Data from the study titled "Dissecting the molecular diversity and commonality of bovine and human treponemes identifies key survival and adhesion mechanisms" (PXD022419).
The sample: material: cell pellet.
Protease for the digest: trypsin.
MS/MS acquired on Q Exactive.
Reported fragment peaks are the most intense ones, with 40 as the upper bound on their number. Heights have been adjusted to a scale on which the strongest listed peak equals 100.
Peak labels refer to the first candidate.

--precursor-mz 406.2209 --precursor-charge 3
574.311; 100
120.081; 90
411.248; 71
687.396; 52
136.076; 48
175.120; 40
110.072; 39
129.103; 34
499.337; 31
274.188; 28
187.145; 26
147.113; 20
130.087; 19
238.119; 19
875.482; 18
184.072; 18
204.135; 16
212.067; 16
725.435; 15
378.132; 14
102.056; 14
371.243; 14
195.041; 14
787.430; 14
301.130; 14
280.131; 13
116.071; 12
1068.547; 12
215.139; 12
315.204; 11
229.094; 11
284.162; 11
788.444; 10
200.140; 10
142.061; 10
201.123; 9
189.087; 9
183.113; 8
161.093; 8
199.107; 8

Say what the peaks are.
| m/z | ion |
|---|---|
| 110.072 | immonium H |
| 136.076 | immonium Y |
| 161.093 | int ST-28 |
| 175.120 | y1 |
| 183.113 | int LS-18 |
| 187.145 | int TL-28 |
| 189.087 | int ST |
| 201.123 | int LS |
| 212.067 | b2-17 |
| 215.139 | int TL |
| 229.094 | b2 |
| 274.188 | y2 |
| 301.130 | int YH |
| 411.248 | y3 |
| 574.311 | y4 |
| 687.396 | y5 |
| 788.444 | y6 |
| 875.482 | y7 |

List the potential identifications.
* NNLSTLYHVR: 99%

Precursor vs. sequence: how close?
Compared with the calculated m/z (406.2193), the error amounts to +4.0 ppm.

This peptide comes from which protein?
Choline/ethanolamine kinase (TPHV1_100007, A0A0B7GT37, Treponema phagedenis), residues 157 to 166; the same sequence is also encoded elsewhere (other genes: 2).